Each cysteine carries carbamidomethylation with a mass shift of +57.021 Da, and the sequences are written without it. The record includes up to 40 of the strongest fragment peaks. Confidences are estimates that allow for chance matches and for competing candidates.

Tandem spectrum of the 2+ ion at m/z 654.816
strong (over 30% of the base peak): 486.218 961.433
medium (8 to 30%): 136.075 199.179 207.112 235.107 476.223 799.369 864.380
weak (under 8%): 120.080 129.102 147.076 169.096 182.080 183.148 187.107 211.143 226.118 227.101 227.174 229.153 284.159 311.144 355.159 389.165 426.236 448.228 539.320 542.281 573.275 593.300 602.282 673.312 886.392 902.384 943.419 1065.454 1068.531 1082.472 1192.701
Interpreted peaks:
immonium Y 136.08
internal IP-CO 183.15
a2 207.11
internal IP 211.14
internal PE 227.10
b2 235.11
y4 389.17
internal PPSGH 476.22
y5 486.22
internal PPSGHP 573.28
y9 864.38
y10-H2O 943.42
y10 961.43
Assignment: AYIPPSGHPPESG
Confidence in the match: highly likely
Modifications: none
Monoisotopic mass: 1307.6146 Da
Bond coverage: 5 of 12
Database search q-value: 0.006
Source protein: Lipoma-preferred partner homolog (Lpp, Q8BFW7)
Position in protein: 275-287
Residues whose order the peaks leave open: A1-Y2, P5-H8, P10-G13

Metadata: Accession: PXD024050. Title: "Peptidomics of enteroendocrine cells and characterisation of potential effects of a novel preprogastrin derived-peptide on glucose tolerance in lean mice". Material from Mus musculus was analysed. There was no protease digestion in this experiment. Data acquired on Q Exactive.